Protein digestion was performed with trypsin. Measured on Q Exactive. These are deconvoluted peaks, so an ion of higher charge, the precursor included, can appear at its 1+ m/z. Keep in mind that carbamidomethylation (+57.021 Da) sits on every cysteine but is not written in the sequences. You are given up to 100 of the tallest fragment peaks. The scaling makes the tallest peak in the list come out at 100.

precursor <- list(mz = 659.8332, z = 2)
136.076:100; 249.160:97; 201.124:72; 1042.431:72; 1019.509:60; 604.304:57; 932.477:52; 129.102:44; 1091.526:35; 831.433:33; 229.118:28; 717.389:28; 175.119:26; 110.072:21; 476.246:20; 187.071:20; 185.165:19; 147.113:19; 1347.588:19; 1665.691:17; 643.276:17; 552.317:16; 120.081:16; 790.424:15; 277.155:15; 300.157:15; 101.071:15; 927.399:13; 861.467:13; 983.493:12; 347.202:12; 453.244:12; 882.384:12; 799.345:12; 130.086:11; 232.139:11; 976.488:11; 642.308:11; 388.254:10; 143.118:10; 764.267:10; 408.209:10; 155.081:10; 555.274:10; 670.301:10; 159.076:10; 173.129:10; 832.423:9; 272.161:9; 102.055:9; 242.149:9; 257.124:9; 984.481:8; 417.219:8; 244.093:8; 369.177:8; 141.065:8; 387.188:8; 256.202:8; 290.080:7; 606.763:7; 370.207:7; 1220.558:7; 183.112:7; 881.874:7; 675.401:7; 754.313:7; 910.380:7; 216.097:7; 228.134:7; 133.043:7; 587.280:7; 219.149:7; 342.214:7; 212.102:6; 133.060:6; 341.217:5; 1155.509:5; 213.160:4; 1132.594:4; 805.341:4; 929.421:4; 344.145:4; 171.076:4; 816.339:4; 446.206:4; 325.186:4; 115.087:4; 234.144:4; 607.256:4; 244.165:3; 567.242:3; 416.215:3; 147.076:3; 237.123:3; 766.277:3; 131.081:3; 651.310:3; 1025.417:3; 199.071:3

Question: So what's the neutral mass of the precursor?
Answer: 1317.652 Da, from (m/z − 1.00728) × 2.

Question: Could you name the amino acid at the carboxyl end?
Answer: Arginine, R.

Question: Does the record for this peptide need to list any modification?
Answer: No modifications to list.

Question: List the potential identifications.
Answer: ADLSTNIQETAR (prob. 99%)

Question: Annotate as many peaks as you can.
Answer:
ion	m/z
y9	1019.509
y5	604.304
y8	932.477
y7	831.433
y6	717.389
y1	175.119
y4	476.246
b2	187.071
b3	300.157
Q immonium	101.071
y3	347.202
a2	159.076
a3	272.161
E immonium	102.055
b4-H2O	369.177
b4	387.188
y5-NH3	587.280
y10	1132.594
y7^2+	416.215
p-NH3^2+	651.310

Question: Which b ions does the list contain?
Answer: b2, b3 and b4.